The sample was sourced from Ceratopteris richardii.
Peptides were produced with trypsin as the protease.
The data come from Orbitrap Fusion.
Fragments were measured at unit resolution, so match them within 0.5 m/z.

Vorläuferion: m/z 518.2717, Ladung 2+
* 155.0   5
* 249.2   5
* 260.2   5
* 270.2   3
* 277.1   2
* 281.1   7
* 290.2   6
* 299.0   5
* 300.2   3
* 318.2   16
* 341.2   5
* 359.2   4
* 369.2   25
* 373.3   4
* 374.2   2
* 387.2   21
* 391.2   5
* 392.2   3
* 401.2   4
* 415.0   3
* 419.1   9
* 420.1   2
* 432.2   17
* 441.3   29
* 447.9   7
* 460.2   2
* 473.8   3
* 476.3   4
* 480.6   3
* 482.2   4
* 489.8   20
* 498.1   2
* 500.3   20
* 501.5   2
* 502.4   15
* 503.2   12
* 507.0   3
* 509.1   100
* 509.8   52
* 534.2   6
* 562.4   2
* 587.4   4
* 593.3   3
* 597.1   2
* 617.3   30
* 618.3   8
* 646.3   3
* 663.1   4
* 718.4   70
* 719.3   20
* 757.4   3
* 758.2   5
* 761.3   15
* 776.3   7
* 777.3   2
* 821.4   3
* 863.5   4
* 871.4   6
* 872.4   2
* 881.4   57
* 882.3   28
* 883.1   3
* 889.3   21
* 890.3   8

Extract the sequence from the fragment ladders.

Given a precursor m/z of 518.2717 and a charge of 2+, the neutral mass equals 1034.529 Da.

With water plus a proton (19.018) as the starting point, the y ladder from the C-terminus reads:
y2 260.2: +241.2 = possibly K/Q + L/I (order not shown)
y3 373.3: +113.1 = L/I
y4 502.4: +129.1 = E
y5 617.3: +114.9 = D
y6 718.4: +101.1 = T
y7 881.4: +163.0 = Y
Last y -> MH+ (whole peptide): 154.1 = possibly G + P (order not shown)

Here is the b series, read from the N-terminus and starting from a proton (1.007):
b2 155.0: +154.0 = possibly G + P (order not shown)
b3 318.2: +163.2 = Y
b4 419.1: +100.9 = T
b5 534.2: +115.1 = D
b6 663.1: +128.9 = E
b7 776.3: +113.2 = L/I
b8 889.3: +113.0 = L/I
Delta (MH+ - H2O - last b): 128.2 = K/Q

Putting the steps together: {154.0}YTDELL(K/Q). This is not a full sequence. Any L could be I.

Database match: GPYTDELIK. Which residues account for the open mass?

154.0: GP, 154.074 by calculation
Total: 1034.528 Da calculated, 1034.529 Da from the precursor.

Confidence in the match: secure, 99%
Explained peaks:
b2 155.0
y2 260.2
b3 318.2
y3 373.3
b4-H2O 401.2
b4 419.1
b4 iso1 420.1
y7-H2O^2 432.2
y7^2 441.3
y8^2 489.8
y4 502.4
p-H2O^2 509.1
b5 534.2
y5 617.3
y5 iso1 618.3
b6 663.1
y6 718.4
y6 iso1 719.3
b7-H2O 758.2
b7 776.3
b7 iso1 777.3
y7-H2O 863.5
b8-H2O 871.4
b8-H2O iso1 872.4
y7 881.4
y7 iso1 882.3
b8 889.3
b8 iso1 890.3